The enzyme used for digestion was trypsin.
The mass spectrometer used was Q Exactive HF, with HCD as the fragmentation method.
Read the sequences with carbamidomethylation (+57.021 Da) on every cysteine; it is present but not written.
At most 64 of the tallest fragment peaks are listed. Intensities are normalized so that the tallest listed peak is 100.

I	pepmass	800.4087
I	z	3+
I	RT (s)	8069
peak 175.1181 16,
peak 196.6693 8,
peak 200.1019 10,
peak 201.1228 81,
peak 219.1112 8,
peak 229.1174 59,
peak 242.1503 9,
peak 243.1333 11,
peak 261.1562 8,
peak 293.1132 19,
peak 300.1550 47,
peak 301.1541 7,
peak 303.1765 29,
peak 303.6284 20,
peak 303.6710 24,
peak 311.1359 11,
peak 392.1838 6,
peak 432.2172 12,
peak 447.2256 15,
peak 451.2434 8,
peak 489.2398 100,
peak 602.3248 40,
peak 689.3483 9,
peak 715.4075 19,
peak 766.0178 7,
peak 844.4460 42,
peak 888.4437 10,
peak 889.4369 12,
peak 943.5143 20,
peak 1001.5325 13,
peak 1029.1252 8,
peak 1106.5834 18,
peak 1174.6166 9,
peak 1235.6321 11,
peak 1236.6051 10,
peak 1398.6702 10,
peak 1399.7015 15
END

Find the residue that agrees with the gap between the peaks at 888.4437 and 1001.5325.
The residue mass of leucine or isoleucine (L/I) is 113.0841, which matches the gap of 113.0888.

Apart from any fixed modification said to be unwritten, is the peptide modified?
The answer is no.

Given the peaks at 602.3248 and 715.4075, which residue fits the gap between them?
With a residue mass of 113.0841, leucine or isoleucine (L/I) matches the gap of 113.0827.

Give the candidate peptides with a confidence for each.
DIAFLEAQIYEYVEILGEQR - high

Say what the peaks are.
mz,ion
175.1181,y1
200.1019,internal AQ
201.1228,a2
219.1112,internal AF
229.1174,b2
242.1503,internal QI
243.1333,internal LE
293.1132,internal YE
300.1550,b3
303.1765,y2
432.2172,y3
447.2256,b4
489.2398,y4
602.3248,y5
689.3483,b6
715.4075,y6
844.4460,y7
888.4437,b8
943.5143,y8
1001.5325,b9
1106.5834,y9
1235.6321,y10
1398.6702,y11

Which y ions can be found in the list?
y1, y2, y3, y4, y5, y6, y7, y8, y9, y10 and y11.